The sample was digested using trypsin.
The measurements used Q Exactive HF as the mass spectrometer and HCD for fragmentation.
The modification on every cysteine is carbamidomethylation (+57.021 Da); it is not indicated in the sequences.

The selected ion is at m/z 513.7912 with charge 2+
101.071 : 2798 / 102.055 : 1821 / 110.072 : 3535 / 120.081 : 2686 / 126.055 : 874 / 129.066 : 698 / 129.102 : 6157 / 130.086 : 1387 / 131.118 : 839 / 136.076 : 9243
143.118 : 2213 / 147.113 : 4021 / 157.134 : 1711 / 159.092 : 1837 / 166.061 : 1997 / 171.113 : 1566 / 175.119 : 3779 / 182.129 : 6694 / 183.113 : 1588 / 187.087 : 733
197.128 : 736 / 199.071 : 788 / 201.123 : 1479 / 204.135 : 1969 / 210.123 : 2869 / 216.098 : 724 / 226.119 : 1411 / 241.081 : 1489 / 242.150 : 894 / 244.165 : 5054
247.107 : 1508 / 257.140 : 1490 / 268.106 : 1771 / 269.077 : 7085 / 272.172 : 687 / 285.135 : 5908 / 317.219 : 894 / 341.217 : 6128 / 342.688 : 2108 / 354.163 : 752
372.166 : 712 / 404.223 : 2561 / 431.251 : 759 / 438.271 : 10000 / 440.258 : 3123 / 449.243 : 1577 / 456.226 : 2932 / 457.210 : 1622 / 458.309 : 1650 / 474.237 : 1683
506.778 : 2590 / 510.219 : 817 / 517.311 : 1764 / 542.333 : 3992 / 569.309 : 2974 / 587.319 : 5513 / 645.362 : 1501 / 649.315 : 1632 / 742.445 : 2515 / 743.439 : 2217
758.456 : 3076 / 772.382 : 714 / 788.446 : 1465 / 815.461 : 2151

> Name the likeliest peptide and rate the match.
FHSLPQLGK - very strong

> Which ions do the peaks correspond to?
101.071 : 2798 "Q immonium" / 102.055 : 1821 "?" / 110.072 : 3535 "H immonium" / 120.081 : 2686 "F immonium" / 126.055 : 874 "?" / 129.066 : 698 "?" / 129.102 : 6157 "y1-H2O" / 130.086 : 1387 "y1-NH3" / 131.118 : 839 "?" / 136.076 : 9243 "?"
143.118 : 2213 "?" / 147.113 : 4021 "y1" / 157.134 : 1711 "?" / 159.092 : 1837 "?" / 166.061 : 1997 "?" / 171.113 : 1566 "?" / 175.119 : 3779 "?" / 182.129 : 6694 "?" / 183.113 : 1588 "?" / 187.087 : 733 "?"
197.128 : 736 "?" / 199.071 : 788 "?" / 201.123 : 1479 "?" / 204.135 : 1969 "y2" / 210.123 : 2869 "?" / 216.098 : 724 "?" / 226.119 : 1411 "?" / 241.081 : 1489 "?" / 242.150 : 894 "?" / 244.165 : 5054 "?"
247.107 : 1508 "?" / 257.140 : 1490 "a2" / 268.106 : 1771 "?" / 269.077 : 7085 "?" / 272.172 : 687 "?" / 285.135 : 5908 "b2" / 317.219 : 894 "y3" / 341.217 : 6128 "?" / 342.688 : 2108 "?" / 354.163 : 752 "?"
372.166 : 712 "b3" / 404.223 : 2561 "?" / 431.251 : 759 "y8-H2O++" / 438.271 : 10000 "?" / 440.258 : 3123 "y8++" / 449.243 : 1577 "?" / 456.226 : 2932 "?" / 457.210 : 1622 "?" / 458.309 : 1650 "?" / 474.237 : 1683 "?"
506.778 : 2590 "?" / 510.219 : 817 "?" / 517.311 : 1764 "?" / 542.333 : 3992 "y5" / 569.309 : 2974 "?" / 587.319 : 5513 "?" / 645.362 : 1501 "?" / 649.315 : 1632 "?" / 742.445 : 2515 "y7" / 743.439 : 2217 "?"
758.456 : 3076 "?" / 772.382 : 714 "?" / 788.446 : 1465 "?" / 815.461 : 2151 "?"

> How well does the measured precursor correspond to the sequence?
Computed m/z 513.7902, giving +2.0 ppm error.